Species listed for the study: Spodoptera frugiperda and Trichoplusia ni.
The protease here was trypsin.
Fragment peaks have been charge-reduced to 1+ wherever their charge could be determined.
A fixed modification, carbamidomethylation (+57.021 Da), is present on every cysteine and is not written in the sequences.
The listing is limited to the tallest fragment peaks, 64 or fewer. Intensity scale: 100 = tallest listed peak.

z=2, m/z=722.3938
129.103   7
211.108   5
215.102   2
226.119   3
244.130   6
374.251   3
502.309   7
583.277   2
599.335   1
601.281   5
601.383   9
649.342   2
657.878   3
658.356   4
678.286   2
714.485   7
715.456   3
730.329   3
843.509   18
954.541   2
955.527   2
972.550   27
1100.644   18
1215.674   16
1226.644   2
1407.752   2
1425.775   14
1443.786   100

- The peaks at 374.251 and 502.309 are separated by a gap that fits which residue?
  The gap comes to 128.058. The residue that fits is glutamine (Q), residue mass 128.059.

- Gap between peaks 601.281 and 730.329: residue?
  Gap of 129.048 observed, consistent with residue mass 129.043 for glutamate (E).

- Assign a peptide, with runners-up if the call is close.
  - [Acetyl]-SVDKEELVQRAK	confident

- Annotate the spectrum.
  1443.786 -> precursor | 972.550 -> y(8) | 1100.644 -> y(9) | 843.509 -> y(7) | 1215.674 -> y(10) | 601.383 -> y(5) | 129.103 -> y(1)-H2O | 502.309 -> y(4) | 244.130 -> int. DK | 211.108 -> b(2)-H2O | 601.281 -> b(5) | 730.329 -> b(6) | 657.878 -> y(11)^2+ | 374.251 -> y(3) | 954.541 -> y(8)-H2O | 215.102 -> int. VD | 583.277 -> b(5)-H2O | 1226.644 -> b(10) | 955.527 -> y(8)-NH3 | 649.342 -> b(11)^2+ | 599.335 -> y(10)-H2O^2+